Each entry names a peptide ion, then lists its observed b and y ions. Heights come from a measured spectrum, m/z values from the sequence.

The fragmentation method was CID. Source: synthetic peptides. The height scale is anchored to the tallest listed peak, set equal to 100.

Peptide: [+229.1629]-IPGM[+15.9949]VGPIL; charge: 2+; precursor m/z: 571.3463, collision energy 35
342.239 23 y3
343.254 55 b1
399.260 23 y4
440.307 9 b2
498.329 23 y5
644.364 27 b4
645.364 5 y6
743.432 45 b5
799.438 59 y8
800.454 100 b6

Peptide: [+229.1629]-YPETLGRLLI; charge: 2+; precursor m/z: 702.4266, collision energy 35
393.234 46 b1
506.314 2 y9^2+
514.371 1 y4
523.795 31 b7^2+
571.393 9 y5
580.337 13 b8^2+
619.329 16 b3
636.879 37 b9^2+
684.477 4 y6
720.377 7 b4
785.524 17 y7
833.461 7 b5
890.482 3 b6
914.567 2 y8
1011.620 100 y9

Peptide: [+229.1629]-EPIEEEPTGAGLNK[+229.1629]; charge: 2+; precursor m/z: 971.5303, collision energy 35
359.213 39 b1
376.276 10 y1
456.266 5 b2
490.319 13 y2
493.795 2 y8^2+
569.350 10 b3
603.403 5 y3
660.424 27 y4
698.392 28 b4
731.461 9 y5
788.483 21 y6
792.428 20 y13^2+
827.435 34 b5
889.530 6 y7
956.477 53 b6
986.583 100 y8
1053.530 3 b7
1115.626 27 y9
1154.578 8 b8
1211.599 5 b9
1244.668 26 y10
1282.636 14 b10
1339.658 4 b11
1373.711 16 y11
1452.742 9 b12
1486.795 3 y12
1566.785 14 b13
1583.848 73 y13

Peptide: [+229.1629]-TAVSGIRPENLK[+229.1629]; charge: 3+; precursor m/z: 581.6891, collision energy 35
188.642 2 y1^2+
331.218 16 b1
376.276 42 y1
402.255 24 b2
415.253 20 y5^2+
457.785 100 b7^2+
489.360 27 y2
493.303 4 y6^2+
501.323 27 b3
506.311 4 b8^2+
549.845 11 y7^2+
570.832 62 b9^2+
588.355 11 b4
603.403 44 y3
621.872 29 y9^2+
627.854 11 b10^2+
645.377 33 b5
671.406 29 y10^2+
684.396 13 b11^2+
706.925 64 y11^2+
732.445 7 y4
758.461 18 b6
829.498 96 y5
914.562 4 b7

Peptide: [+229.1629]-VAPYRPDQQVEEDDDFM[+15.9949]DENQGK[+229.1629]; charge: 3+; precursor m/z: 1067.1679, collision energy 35
329.239 4 b1
376.276 4 y1
400.276 13 b2
408.750 4 b5^2+
433.297 13 y2
514.790 100 b7^2+
561.356 9 y3
578.819 4 b8^2+
642.849 9 b9^2+
675.399 13 y4
692.383 9 b10^2+
756.904 30 b11^2+
804.441 43 y5
816.493 4 b5
821.425 17 b12^2+
878.939 83 b13^2+
919.468 13 y6
936.452 43 b14^2+
993.966 96 b15^2+
1022.436 4 y15^2+
1028.573 22 b7
1141.018 9 b17^2+
1198.531 48 b18^2+
1213.572 22 y8
1263.052 13 b19^2+
1320.074 9 b20^2+
1328.599 22 y9
1352.088 9 y20^2+
1383.758 9 b10
1384.103 13 b21^2+
1400.614 13 y21^2+
1412.614 4 b22^2+
1436.132 17 y22^2+
1443.626 17 y10
1512.801 9 b11
1558.653 4 y11

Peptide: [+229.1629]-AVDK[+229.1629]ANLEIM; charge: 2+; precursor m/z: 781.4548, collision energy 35
301.207 2 b1
400.276 2 b2
472.302 2 b5^2+
515.303 16 b3
529.324 11 b6^2+
585.866 12 b7^2+
650.387 100 b8^2+
706.929 32 b9^2+
943.598 1 b5
1047.607 12 y7
1057.641 1 b6
1162.634 2 y8
1261.702 2 y9
1299.767 1 b8

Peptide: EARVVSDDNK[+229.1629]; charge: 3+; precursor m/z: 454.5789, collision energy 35
201.087 2 b2
228.632 2 b4^2+
245.663 12 y2^2+
303.176 15 y3^2+
357.188 3 b3
360.690 10 y4^2+
376.276 48 y1
379.196 3 b7^2+
404.206 28 y5^2+
436.709 100 b8^2+
490.319 23 y2
493.731 15 b9^2+
503.274 5 y7^2+
555.325 10 b5
581.325 5 y8^2+
605.346 8 y3
616.843 7 y9^2+
642.357 3 b6
757.384 5 b7
872.411 3 b8

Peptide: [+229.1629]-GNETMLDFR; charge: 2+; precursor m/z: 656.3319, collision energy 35
322.187 61 y2
530.277 3 b3
631.325 1 b4
762.365 3 b5
782.387 3 y6
875.449 3 b6
990.476 100 b7
1137.545 2 b8

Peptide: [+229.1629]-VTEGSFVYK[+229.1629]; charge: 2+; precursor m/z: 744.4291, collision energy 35
329.239 27 b1
376.276 27 y1
430.286 11 b2
539.339 63 y2
559.329 43 b3
616.350 13 b4
638.407 28 y3
703.382 16 b5
785.476 21 y4
850.451 33 b6
872.508 15 y5
929.529 71 y6
949.519 51 b7
1058.572 26 y7
1112.583 28 b8
1159.620 100 y8

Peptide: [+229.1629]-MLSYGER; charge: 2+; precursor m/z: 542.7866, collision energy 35
175.119 29 y1
304.162 1 y2
361.211 26 b1
362.685 4 y6^2+
474.295 22 b2
524.246 17 y4
561.327 25 b3
611.278 18 y5
724.390 55 b4
781.412 25 b5
910.454 100 b6

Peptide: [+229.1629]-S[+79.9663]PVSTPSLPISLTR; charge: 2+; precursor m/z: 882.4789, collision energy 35
389.251 1 y3
397.169 40 b1
476.283 4 y4
586.338 1 y11^2+
593.290 21 b3
684.398 3 y13^2+
686.420 21 y6
781.369 3 b5
799.504 5 y7
886.536 1 y8
965.454 4 b7
983.588 55 y9
1078.538 4 b8
1084.636 25 y10
1171.668 24 y11
1270.737 2 y12
1288.675 3 b10
1367.789 100 y13

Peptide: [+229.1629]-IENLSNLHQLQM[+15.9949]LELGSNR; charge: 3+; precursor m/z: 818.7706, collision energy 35
343.254 20 b1
376.194 53 y3
433.215 40 y4
472.297 20 b2
532.264 7 y9^2+
546.299 47 y5
588.806 7 y10^2+
639.854 100 b9^2+
652.835 13 y11^2+
675.342 60 y6
696.396 60 b10^2+
699.424 7 b4
760.425 67 b11^2+
777.906 40 y13^2+
788.426 53 y7
833.943 20 b12^2+
834.928 33 y14^2+
878.444 13 y15^2+
890.485 40 b13^2+
900.499 47 b6
934.986 13 y16^2+
935.461 47 y8
955.006 47 b14^2+
992.007 7 y17^2+
1011.548 33 b15^2+
1013.583 87 b7
1040.059 33 b16^2+
1056.529 20 y18^2+
1063.520 40 y9
1083.575 13 b17^2+
1140.596 47 b18^2+
1150.642 87 b8
1176.604 40 y10
1278.700 7 b9
1304.663 27 y11

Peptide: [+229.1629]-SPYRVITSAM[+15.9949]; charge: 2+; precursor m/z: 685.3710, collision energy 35
237.090 4 y2
317.202 30 b1
324.122 3 y3
416.748 4 b5^2+
425.170 5 y4
473.290 13 b6^2+
523.813 11 b7^2+
527.273 1 y9^2+
538.254 3 y5
567.329 23 b8^2+
577.318 3 b3
602.848 100 b9^2+
637.323 2 y6
733.419 4 b4
793.424 2 y7
832.488 4 b5
945.572 15 b6
956.487 1 y8
1046.620 8 b7
1053.540 46 y9
1133.652 6 b8
1204.689 12 b9

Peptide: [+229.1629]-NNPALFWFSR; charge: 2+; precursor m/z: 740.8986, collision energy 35
344.213 9 b1
409.219 2 y3
428.229 3 y6^2+
458.256 13 b2
555.309 2 b3
569.296 100 y9^2+
595.299 4 y4
626.346 14 b4
855.451 4 y6
886.498 17 b6
926.488 2 y7
1023.541 23 y8
1072.578 5 b7
1137.584 7 y9
1219.646 2 b8
1306.678 3 b9